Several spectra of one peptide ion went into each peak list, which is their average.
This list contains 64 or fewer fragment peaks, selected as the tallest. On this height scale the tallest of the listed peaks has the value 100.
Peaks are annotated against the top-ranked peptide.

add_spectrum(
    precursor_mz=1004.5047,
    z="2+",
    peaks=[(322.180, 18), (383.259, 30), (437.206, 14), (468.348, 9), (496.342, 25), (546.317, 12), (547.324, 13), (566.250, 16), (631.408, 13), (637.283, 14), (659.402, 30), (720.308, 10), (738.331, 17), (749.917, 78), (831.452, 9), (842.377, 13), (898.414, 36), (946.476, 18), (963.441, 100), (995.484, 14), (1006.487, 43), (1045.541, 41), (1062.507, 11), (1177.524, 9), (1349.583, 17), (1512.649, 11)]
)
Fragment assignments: 322.180 (y(2)), 383.259 (b(4)), 437.206 (y(3)), 468.348 (a(5)), 496.342 (b(5)), 566.250 (y(4)), 631.408 (a(6)), 637.283 (y(5)), 659.402 (b(6)), 738.331 (y(6)), 831.452 (b(8)), 898.414 (y(16)++), 946.476 (b(9)), 963.441 (y(8)), 995.484 (precursor-H2O++), 1045.541 (b(10)), 1062.507 (y(9)), 1177.524 (y(10)), 1349.583 (y(12)), 1512.649 (y(13))
Best candidate: IVIGLYGDDVPQTAEN(+0.98)FR - very strong
Calculated monoisotopic mass: 2006.9949 Da
Backbone bonds with an ion: 12 of 17
Residues the ladder does not order: I1-V2, I3-G4, G7-D8, P11-Q12, F17-R18

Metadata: Biological source: Zea mays. Fragmentation was done with CID.